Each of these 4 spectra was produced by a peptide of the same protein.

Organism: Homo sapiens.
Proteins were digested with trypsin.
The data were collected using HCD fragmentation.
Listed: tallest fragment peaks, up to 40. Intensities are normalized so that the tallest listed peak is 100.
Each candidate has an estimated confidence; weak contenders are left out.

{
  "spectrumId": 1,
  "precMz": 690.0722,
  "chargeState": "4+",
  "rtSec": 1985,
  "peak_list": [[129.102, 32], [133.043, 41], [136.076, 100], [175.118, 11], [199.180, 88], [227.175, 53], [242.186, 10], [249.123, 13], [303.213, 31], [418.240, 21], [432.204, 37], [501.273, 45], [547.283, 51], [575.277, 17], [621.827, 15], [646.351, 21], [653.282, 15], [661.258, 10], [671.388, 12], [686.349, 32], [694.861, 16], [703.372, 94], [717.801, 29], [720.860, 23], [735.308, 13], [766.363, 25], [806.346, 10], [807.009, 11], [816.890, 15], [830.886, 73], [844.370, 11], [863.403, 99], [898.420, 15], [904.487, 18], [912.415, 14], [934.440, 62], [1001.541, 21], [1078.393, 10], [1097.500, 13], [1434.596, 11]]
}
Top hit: LIIKDC[+57.0215]RLDDEC[+57.0215]EYAC[+57.0215]GVEDRK
Certainty: firm, 99%
Peak identities:
  129.102 y1-H2O
  133.043 imm C(cam)
  136.076 imm Y
  199.180 a2
  227.175 b2
  242.186 IK internal
  303.213 y2
  418.240 y3
  432.204 y7++
  547.283 y4
  621.827 b10++
  646.351 y5
  686.349 b11++
  703.372 y6
  766.363 b12++
  830.886 b13++
  844.370 y20+++
  863.403 y7
  912.415 b14++
  934.440 y8
  1097.500 y9

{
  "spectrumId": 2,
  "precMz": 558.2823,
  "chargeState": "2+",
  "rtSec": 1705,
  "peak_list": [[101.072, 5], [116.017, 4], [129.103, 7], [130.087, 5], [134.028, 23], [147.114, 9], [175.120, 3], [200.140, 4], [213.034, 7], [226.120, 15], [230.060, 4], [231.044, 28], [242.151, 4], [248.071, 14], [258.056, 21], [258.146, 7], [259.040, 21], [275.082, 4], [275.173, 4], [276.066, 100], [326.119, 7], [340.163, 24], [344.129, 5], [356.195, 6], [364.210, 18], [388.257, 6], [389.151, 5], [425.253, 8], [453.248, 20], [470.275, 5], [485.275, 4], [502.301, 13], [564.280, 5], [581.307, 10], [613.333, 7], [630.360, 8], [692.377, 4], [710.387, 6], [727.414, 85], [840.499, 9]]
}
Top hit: C[+57.0215]N[+0.9840]LPQNLQK
Certainty: firm, 99%
Peak identities:
  101.072 imm Q
  129.103 y1-H2O
  130.087 y1-NH3
  147.114 y1
  226.120 PQ internal
  242.151 LQ internal
  248.071 a2
  258.056 b2-H2O
  258.146 y2-NH3
  259.040 b2-NH3
  275.173 y2
  276.066 b2
  340.163 PQN internal
  356.195 QNL internal
  364.210 y6++
  388.257 y3
  389.151 b3
  453.248 LPQN internal
  485.275 y4-NH3
  502.301 y4
  581.307 PQNLQ internal
  613.333 y5-NH3
  630.360 y5
  710.387 y6-NH3
  727.414 y6
  840.499 y7

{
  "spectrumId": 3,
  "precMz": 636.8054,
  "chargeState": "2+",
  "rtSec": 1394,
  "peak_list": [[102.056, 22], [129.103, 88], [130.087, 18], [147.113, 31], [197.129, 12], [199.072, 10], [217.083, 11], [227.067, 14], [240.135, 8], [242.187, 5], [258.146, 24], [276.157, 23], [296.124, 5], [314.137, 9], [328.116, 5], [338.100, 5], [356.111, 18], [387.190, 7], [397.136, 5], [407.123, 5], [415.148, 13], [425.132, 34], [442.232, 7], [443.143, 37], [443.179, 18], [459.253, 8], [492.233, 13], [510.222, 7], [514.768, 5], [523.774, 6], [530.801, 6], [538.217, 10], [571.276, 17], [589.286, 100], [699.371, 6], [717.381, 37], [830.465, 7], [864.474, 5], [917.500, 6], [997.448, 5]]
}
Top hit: [-17.0265]-QDESLKPSEEK
Certainty: firm, 99%
Peak identities:
  102.056 imm E
  129.103 y1-H2O
  130.087 y1-NH3
  147.113 y1
  199.072 a2
  217.083 ES internal
  227.067 b2
  242.187 LK internal
  258.146 y2-H2O
  276.157 y2
  296.124 PSE-H2O internal
  314.137 PSE internal
  328.116 a3
  338.100 b3-H2O
  356.111 b3
  387.190 y3-H2O
  415.148 a4
  425.132 b4-H2O
  442.232 KPSE internal
  443.143 b4
  443.179 PSEE internal
  459.253 y8++
  492.233 y4
  514.768 y9-H2O++
  523.774 y9++
  538.217 b5-H2O
  571.276 y5-H2O
  589.286 y5
  699.371 y6-H2O
  717.381 y6
  830.465 y7
  917.500 y8
  997.448 b9

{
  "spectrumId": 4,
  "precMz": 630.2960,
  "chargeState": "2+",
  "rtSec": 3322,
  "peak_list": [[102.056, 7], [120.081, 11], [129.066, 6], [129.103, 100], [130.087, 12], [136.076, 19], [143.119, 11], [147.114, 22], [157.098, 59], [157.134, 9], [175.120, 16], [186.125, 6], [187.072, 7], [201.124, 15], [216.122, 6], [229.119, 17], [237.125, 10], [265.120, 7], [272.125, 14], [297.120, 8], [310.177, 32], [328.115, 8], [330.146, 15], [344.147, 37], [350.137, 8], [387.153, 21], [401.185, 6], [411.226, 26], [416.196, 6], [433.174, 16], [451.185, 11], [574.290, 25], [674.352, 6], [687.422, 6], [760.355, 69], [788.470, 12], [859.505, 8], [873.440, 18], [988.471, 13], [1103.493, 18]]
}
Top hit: [+43.0058]-LDDIGEYTYK
Certainty: firm, 99%
Peak identities:
  102.056 imm E
  129.103 a1
  130.087 y1-NH3
  136.076 imm Y
  147.114 y1
  157.098 b1
  187.072 GE internal
  201.124 DI-CO internal
  229.119 DI internal
  237.125 YT-CO internal
  265.120 YT internal
  272.125 b2
  310.177 y2
  344.147 DDI internal
  350.137 GEY internal
  387.153 b3
  411.226 y3
  451.185 GEYT internal
  574.290 y4
  760.355 y6
  873.440 y7
  988.471 y8
  1103.493 y9

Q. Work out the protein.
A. Titin (TTN, Q8WZ42).